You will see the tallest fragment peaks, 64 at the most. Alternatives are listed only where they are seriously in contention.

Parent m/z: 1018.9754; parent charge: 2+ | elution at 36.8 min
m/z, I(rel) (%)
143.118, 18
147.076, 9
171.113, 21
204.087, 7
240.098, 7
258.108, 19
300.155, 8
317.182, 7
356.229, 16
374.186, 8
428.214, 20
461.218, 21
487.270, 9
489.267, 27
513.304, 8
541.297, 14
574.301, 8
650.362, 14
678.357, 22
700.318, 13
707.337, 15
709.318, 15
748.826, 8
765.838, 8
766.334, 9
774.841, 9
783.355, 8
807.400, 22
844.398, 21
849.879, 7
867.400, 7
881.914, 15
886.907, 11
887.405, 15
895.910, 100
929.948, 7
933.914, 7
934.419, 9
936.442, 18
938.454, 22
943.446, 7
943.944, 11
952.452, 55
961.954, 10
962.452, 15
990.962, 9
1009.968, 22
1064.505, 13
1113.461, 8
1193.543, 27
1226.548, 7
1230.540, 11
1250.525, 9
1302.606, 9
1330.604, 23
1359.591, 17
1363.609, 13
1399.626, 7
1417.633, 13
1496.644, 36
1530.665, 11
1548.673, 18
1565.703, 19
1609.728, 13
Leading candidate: AVEQLHEEQEHSMK[+114.0429]ID, 0.99
Mods: a diglycine remnant of ubiquitin on K14 | Elemental formula: C84H133N25O32S | Mass error: +4.6 ppm | Intensity explained: 82% | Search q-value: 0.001 | Protein match: Paramyosin (unc-15, P10567) | Species: Caenorhabditis elegans | Specificity: one end was not made by the enzyme | Residues whose order the peaks leave open: A1-V2
Labelled peaks: a(2) = 143.12, b(2) = 171.11, int. EQ-H2O = 240.10, int. EQ = 258.11, b(3) = 300.16, int. K[+114.0429]I = 356.23, int. MK[+114.0429] = 374.19, b(4) = 428.21, int. SMK[+114.0429] = 461.22, int. MK[+114.0429]I = 487.27, y(3) = 489.27, a(5) = 513.30, b(5) = 541.30, int. SMK[+114.0429]I = 574.30, a(6) = 650.36, b(6) = 678.36, b(12)-H2O^2 = 700.32, y(5) = 707.34, b(12)^2 = 709.32, y(11)^2 = 748.83, b(13)-H2O^2 = 765.84, b(13)-NH3^2 = 766.33, b(13)^2 = 774.84, b(7) = 807.40, y(6) = 844.40, b(14)-H2O^2 = 886.91, b(14)-NH3^2 = 887.41, b(14)^2 = 895.91, y(14)^2 = 933.91, y(14)^2+i = 934.42, b(8) = 936.44, b(15)-H2O^2 = 943.45, b(15)-NH3^2 = 943.94, b(15)^2 = 952.45, p-H2O^2 = 1009.97, b(9) = 1064.51, b(10) = 1193.54, y(9) = 1230.54, a(11) = 1302.61, b(11) = 1330.60, y(10) = 1359.59, b(12)-H2O = 1399.63, b(12) = 1417.63, y(11) = 1496.64, b(13)-H2O = 1530.67, b(13) = 1548.67, y(12) = 1609.73

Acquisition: The sample was prepared from Caenorhabditis elegans. Recorded for this sample: material: whole worms; genotype: wild type; time: day 5 of adulthood; extract: diGly (K-ε-GG) peptide enrichment; treatment: rpn-6 RNAi. Digestion was done with trypsin. Mass spectrometer Q Exactive HF, fragmentation HCD.